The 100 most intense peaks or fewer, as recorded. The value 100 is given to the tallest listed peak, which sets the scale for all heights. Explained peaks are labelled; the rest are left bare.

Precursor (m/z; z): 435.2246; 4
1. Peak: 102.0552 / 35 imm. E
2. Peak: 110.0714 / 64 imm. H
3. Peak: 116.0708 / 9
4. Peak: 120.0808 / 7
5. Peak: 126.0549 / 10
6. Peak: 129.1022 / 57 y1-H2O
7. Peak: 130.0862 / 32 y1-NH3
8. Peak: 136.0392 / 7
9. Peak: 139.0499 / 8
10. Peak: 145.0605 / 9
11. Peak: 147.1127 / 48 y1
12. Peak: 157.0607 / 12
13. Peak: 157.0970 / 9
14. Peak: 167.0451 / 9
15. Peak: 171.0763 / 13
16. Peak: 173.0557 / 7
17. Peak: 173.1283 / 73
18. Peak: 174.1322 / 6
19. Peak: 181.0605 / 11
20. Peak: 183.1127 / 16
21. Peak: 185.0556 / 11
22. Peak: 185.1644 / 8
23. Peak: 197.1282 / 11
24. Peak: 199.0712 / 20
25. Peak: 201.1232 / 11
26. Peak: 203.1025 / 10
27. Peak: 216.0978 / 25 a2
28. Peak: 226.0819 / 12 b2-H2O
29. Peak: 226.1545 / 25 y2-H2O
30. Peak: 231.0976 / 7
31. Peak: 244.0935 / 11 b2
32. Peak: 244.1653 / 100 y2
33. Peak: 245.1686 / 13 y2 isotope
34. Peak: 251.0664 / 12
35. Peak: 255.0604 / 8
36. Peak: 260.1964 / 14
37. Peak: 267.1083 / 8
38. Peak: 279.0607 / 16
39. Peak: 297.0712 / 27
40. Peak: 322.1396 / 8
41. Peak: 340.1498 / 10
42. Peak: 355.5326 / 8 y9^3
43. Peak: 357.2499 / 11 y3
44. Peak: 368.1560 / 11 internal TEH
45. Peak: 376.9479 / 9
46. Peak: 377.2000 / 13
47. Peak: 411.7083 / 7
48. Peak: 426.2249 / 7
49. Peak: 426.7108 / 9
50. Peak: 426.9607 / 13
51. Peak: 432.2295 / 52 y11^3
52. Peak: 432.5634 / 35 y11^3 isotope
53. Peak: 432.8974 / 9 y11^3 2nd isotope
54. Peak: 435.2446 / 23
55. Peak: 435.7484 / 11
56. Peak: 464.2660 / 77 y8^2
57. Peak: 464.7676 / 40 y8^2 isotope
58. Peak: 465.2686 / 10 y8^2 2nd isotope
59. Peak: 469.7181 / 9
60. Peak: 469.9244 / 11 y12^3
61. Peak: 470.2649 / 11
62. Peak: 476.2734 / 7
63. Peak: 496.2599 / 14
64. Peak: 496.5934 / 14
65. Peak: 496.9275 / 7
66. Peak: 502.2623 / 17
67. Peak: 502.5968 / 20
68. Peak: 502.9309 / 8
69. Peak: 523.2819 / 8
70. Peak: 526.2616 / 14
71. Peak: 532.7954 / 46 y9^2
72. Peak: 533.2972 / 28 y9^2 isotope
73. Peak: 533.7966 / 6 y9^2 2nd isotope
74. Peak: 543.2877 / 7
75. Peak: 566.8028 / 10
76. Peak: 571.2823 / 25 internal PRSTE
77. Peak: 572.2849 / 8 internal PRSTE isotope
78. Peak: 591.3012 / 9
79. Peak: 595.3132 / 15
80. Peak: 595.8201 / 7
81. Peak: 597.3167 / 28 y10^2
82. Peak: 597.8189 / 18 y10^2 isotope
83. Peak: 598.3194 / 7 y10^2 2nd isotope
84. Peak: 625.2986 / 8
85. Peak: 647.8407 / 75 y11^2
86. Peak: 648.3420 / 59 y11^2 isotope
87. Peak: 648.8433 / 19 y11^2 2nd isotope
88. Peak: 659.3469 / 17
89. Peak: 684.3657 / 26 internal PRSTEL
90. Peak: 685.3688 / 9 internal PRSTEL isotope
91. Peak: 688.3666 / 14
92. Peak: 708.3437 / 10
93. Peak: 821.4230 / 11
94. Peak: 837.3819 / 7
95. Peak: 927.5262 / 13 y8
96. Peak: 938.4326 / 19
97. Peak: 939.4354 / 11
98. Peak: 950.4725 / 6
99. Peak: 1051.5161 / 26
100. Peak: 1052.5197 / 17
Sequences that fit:
* NESLTEHPRSTELPK [99%]
Modified residues: none; Formula: C73H120N22O27; Intensity explained: 57%; Cleavages seen: 9 of 14; Protein match: Protein SCAF11 (SCAF11, Q99590); Organism: Homo sapiens; Order not fixed by the main ion series: N1-E2, P8-E12

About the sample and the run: The sample originates from Homo sapiens. Conditions of this sample: method: Q Exactive, LC-MS/MS. Peptides were generated by digestion with trypsin. Fragmentation technique: HCD.